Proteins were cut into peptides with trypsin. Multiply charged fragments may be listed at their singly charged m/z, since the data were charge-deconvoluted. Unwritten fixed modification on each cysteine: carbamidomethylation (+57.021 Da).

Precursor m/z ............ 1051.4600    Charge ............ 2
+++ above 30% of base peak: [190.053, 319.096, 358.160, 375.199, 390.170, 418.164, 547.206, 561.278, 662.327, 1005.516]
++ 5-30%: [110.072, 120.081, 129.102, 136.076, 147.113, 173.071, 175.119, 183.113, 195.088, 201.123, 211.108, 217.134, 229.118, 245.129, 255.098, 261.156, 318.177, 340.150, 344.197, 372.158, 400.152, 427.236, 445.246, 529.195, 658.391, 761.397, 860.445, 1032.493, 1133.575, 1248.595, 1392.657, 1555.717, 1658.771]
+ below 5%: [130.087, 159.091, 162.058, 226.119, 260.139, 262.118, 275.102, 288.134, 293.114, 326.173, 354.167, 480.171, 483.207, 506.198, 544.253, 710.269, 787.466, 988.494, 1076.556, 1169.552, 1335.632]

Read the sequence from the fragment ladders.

At charge 2+, a precursor m/z of 1051.4600 gives a neutral mass of 2100.905 Da.

y series from the C-terminal end, starting value H2O + H+ (19.018):
y1 147.113: +128.095 = K
y2 261.156: +114.043 = N
y3 318.177: +57.021 = G
y4 375.199: +57.022 = G
y5 561.278: +186.079 = W
y6 662.327: +101.049 = T
y7 761.397: +99.070 = V
y9 1005.516: +244.119 = a gap (could be F + P, or L/I + M, in either order)
y10 1076.556: +71.040 = A
y11 1133.575: +57.019 = G
y12 1248.595: +115.020 = D
y13 1335.632: +87.037 = S
y14 1392.657: +57.025 = G
y15 1555.717: +163.060 = Y
From the end of the y ladder to the whole peptide (MH+): 546.20 = an unresolved gap

b series read N-terminus first; origin at a proton (1.007):
b1 190.053: +189.046 = M(+15.99) with the terminal +42.01
b2 319.096: +129.043 = E
b3 418.164: +99.068 = V
b4 547.206: +129.042 = E
b5 710.269: +163.063 = Y

Partial sequence: (ac)-M(ox)EVEYGSDGA(244.119 Da)VTWGGNK.

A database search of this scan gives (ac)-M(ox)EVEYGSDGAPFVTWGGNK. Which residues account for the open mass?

- PF: calculated 244.121, observed 244.119
The peptide's calculated mass is 2100.910 Da.

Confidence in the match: 0.99
Annotation: 120.08: immonium F, 129.10: y1-H2O, 130.09: y1-NH3, 136.08: immonium Y, 147.11: y1, 159.09: immonium W, 162.06: a1, 183.11: internal VT-H2O, 190.05: b1, 201.12: internal VT, 211.11: internal EV-H2O, 217.13: internal PF-CO, 226.12: internal GAP, 229.12: internal EV, 245.13: internal PF, 255.10: b2-CH4SO, 260.14: internal TW-CO, 261.16: y2, 275.10: internal EY-H2O, 288.13: internal TW, 293.11: internal EY, 318.18: y3, 319.10: b2, 340.15: internal EVE-H2O, 344.20: internal PFV, 354.17: b3-CH4SO, 358.16: internal EVE, 375.20: y4, 390.17: a3, 400.15: b3-H2O, 418.16: b3, 445.25: internal PFVT, 483.21: b4-CH4SO, 529.20: b4-H2O, 544.25: y5-NH3, 547.21: b4, 561.28: y5, 662.33: y6, 710.27: b5, 761.40: y7, 988.49: y9-NH3, 1005.52: y9, 1076.56: y10, 1133.58: y11, 1248.60: y12, 1335.63: y13, 1392.66: y14, 1555.72: y15